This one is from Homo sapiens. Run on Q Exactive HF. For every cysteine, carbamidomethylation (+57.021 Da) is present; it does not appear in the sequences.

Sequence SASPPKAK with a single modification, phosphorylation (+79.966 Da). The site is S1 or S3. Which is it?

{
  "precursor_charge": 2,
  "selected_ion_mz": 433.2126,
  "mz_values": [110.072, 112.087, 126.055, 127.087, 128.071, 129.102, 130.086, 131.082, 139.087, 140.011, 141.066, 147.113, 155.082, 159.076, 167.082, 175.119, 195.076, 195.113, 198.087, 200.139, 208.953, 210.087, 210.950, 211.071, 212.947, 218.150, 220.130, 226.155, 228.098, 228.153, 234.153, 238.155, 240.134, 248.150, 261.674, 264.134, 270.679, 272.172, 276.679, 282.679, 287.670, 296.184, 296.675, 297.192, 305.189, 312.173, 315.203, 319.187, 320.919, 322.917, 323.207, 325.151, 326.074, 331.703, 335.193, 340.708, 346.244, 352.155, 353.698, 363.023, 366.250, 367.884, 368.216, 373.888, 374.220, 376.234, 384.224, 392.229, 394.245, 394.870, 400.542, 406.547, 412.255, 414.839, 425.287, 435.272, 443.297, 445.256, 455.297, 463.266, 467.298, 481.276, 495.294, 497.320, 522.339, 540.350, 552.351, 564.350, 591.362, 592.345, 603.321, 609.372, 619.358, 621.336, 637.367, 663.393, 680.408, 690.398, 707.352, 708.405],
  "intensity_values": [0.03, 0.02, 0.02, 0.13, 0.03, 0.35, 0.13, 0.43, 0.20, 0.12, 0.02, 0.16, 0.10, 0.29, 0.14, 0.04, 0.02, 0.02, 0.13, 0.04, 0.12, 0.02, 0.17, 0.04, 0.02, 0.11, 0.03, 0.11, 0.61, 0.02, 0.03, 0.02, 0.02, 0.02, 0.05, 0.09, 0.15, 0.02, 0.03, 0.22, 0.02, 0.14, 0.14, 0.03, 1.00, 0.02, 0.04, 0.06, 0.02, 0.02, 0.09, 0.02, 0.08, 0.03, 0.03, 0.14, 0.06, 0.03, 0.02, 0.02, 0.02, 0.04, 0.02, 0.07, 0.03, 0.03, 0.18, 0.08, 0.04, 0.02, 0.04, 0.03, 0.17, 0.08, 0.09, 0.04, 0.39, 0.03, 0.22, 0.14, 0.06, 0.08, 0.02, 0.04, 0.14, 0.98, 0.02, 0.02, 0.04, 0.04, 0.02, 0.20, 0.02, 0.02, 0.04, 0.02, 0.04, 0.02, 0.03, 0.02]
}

Looking at b2 at 159.076 and y6 at 707.352, the match is with S3, not with S1. Answer: S3 (SAS(ph)PPKAK).

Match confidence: 99%
Ions assigned: 147.113 (y1), 218.150 (y2), 346.244 (y3), 443.297 (y4), 540.350 (y5), 270.679 (y5²⁺), 707.352 (y6), 159.076 (b2), 326.074 (b3), 129.102 (y1-H2O), 130.086 (y1-NH3), 200.139 (y2-H2O), 425.287 (y4-H2O), 609.372 (y6-H3PO4), 305.189 (y6-H3PO4²⁺), 680.408 (y7-H3PO4), 340.708 (y7-H3PO4²⁺), 141.066 (b2-H2O), 228.098 (b3-H3PO4), 325.151 (b4-H3PO4), 621.336 (b7-H3PO4), 131.082 (a2), 384.224 (precursor-H3PO4²⁺), 195.113 (int PP), 226.155 (int PK), 297.192 (int PKA), 323.207 (int PPK), 394.245 (int PPKA)